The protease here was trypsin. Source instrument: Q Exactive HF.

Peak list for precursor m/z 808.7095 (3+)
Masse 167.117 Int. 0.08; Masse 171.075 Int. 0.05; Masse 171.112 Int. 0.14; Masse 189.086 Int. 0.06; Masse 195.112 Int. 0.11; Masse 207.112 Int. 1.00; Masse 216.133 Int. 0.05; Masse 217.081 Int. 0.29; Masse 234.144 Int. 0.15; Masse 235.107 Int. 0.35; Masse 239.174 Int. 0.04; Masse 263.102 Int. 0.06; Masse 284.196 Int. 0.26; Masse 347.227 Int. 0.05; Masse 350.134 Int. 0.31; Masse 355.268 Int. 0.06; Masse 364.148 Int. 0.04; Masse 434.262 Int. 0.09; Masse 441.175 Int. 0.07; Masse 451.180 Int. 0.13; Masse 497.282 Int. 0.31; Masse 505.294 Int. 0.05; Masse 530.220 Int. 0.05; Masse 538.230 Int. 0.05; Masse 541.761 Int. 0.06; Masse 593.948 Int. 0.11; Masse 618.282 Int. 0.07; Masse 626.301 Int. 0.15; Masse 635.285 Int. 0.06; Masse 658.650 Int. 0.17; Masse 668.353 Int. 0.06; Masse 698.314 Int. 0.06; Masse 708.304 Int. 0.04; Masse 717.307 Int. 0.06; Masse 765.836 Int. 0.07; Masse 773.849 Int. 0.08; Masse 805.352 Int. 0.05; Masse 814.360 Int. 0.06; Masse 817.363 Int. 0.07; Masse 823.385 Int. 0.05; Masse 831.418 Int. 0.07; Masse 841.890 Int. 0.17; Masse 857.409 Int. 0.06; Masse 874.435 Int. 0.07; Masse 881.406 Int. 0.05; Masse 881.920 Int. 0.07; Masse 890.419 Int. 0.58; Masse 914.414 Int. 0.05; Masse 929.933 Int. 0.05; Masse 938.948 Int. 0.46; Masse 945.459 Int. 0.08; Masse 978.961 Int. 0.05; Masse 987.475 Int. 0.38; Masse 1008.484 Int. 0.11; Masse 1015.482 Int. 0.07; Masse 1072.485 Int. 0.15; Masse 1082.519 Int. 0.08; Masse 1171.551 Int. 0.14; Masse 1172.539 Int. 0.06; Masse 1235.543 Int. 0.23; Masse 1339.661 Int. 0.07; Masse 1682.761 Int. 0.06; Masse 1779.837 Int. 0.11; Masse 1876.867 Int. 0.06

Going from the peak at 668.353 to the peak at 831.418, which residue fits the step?
The gap equals 163.065 and corresponds to tyrosine (Y), which has a residue mass of 163.063.

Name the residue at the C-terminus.
Lysine, K.

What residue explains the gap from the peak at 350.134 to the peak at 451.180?
gap=101.046; residue=threonine (T); residue mass=101.048

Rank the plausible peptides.
SFDTPPPPMDEKHNYYASISK
Assignment confidence: very high, 99%

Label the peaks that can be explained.
234.144 is y2+ | 347.227 is y3+ | 434.262 is y4+ | 505.294 is y5+ | 668.353 is y6+ | 831.418 is y7+ | 945.459 is y8+ | 1082.519 is y9+ | 541.761 is y9++ | 1339.661 is y11+ | 1682.761 is y14+ | 841.890 is y14++ | 1779.837 is y15+ | 890.419 is y15++ | 1876.867 is y16+ | 938.948 is y16++ | 987.475 is y17++ | 235.107 is b2+ | 350.134 is b3+ | 451.180 is b4+ | 216.133 is y2-H2O+ | 881.406 is y15-H2O++ | 881.920 is y15-NH3++ | 929.933 is y16-H2O++ | 978.961 is y17-NH3++ | 530.220 is b5-H2O+ | 207.112 is a2+ | 167.117 is int PP-CO | 189.086 is int DT-CO | 195.112 is int PP | 217.081 is int DT | 263.102 is int FD | 364.148 is int FDT | 441.175 is int NYY | 538.230 is int PPPMD | 635.285 is int PPPPMD | 698.314 is int PPMDEK

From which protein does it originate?
Phosphoglycerate mutase 2 (Pgam2, P16290), residues 118 to 138.